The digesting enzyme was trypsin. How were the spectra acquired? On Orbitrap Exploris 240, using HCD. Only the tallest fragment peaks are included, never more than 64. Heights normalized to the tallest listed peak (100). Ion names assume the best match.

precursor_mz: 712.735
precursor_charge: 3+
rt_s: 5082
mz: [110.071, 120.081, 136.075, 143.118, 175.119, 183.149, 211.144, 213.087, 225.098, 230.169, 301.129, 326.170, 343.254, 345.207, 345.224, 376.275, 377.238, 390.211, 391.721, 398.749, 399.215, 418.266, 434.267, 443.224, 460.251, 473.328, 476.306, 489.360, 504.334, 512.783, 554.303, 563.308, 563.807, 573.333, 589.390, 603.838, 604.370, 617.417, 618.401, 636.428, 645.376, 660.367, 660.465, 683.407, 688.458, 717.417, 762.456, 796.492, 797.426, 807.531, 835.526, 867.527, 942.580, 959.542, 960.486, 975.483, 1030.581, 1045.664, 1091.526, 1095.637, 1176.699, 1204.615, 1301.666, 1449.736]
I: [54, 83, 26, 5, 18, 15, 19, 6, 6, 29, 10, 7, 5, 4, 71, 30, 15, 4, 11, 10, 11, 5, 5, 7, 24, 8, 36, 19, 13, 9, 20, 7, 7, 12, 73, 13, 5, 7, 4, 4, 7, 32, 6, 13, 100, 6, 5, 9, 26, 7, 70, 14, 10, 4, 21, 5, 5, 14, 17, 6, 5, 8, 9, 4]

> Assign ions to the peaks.
y1 = 175.119, y3 = 345.224, y4 = 460.251, y5 = 573.333, y6 = 660.367, y7 = 797.426, y7²⁺ = 399.215, y8 = 960.486, y9 = 1091.526, y10 = 1204.615, y11 = 1301.666, y14³⁺ = 554.303, b1 = 377.238, b2 = 476.306, b3 = 589.390, b4 = 688.458, b5 = 835.526, b7 = 1045.664, b8 = 1176.699, y4-NH3 = 443.224, y7-H2O²⁺ = 390.211, a4 = 660.465, a5 = 807.531, internal-PL-CO = 183.149, internal-PL = 211.144, internal-HS = 225.098, internal-YH = 301.129, Imm-H = 110.071, Imm-F = 120.081, Imm-Y = 136.075, intact tag = 230.169

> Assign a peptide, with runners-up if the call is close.
[TMT6plex]-FVLVFPLMYHSLN[Deamidated]GIR
Estimated confidence: near certain, 99%
Other candidates: none